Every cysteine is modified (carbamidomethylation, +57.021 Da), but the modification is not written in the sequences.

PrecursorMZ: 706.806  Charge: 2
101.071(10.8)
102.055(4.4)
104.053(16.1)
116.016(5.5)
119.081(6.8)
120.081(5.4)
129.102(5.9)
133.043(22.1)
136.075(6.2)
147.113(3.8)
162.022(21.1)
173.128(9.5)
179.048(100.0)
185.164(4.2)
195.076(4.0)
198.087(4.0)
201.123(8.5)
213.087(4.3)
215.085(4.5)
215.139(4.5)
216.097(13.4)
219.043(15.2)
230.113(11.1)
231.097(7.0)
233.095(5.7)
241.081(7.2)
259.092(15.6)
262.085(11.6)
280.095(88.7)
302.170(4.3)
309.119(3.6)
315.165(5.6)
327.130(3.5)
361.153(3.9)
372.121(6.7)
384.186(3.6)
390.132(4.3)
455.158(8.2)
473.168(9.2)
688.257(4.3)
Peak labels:
ion	m/z
imm. Q	101.07
a1	102.06
imm. M	104.05
imm. C(cam)	133.04
int SI-28	173.13
y1	179.05
int QS-18	198.09
int SI	201.12
int MT-18	215.09
int IT	215.14
int QS	216.10
int TQ	230.11
a2	231.10
int MT	233.10
b2-18	241.08
b2	259.09
y2-18	262.09
y2	280.10
int SIT	302.17
int SQV	315.17
int MTQ	361.15
b3-18	372.12
b3	390.13
b4-18	473.17
b6-18	688.26
Peptide: EEMTQSQVSITC
Conf.: medium, 70%
Also possible: another sequence or form [very low, 30%]

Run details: Biological source: Rattus norvegicus. Experimental condition: method: nanoLC-MS/MS, data-dependent acquisition, label-free. Proteolytic enzyme: trypsin.